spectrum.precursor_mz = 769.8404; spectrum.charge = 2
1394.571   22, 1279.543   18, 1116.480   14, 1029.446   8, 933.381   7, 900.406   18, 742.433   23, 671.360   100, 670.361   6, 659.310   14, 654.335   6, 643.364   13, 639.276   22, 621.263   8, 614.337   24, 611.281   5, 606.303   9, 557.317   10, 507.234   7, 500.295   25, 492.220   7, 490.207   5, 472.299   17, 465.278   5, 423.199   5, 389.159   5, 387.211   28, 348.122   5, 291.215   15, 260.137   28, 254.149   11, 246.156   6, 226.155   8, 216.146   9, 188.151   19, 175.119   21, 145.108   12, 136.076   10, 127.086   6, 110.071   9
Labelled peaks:
  175.119 y1 +R
  246.156 y2 +A
  507.234 y4 +TC(+57.02)
  606.303 y5 +V
  900.406 y7 +MY
  1029.446 y8 +E
  1116.480 y9 +S
  1279.543 y10 +Y
  260.137 b1 +(+144.10)-D
  423.199 b2 +Y
  639.276 b4 +SE
  933.381 b6 +MY
  389.159 y3-NH3
  490.207 y4-NH3
  492.220 b3-H2O
  621.263 b4-H2O
  611.281 a4
  348.122 internal SEM
  136.076 immonium Y
  145.108 tag ion
Matches:
- (+144.10)-DYSEMYVTC(+57.02)AR (99%)
Modified residues: an iTRAQ 4-plex tag on the N-terminus and carbamidomethylation on C9; Elemental formula: C62[13C]3H99N16[15N]O22S2; Error: -0.0 ppm; Bonds covered: 8 of 10; From protein: Regucalcin (Rgn, Q64374); Location: 254-264; Species: Mus musculus; Order not fixed by the main ion series: M5-Y6, T8-C9

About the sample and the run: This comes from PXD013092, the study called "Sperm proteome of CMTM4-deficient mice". Sample species: Mus musculus. The digestion used trypsin. Note that the instrument was Q Exactive.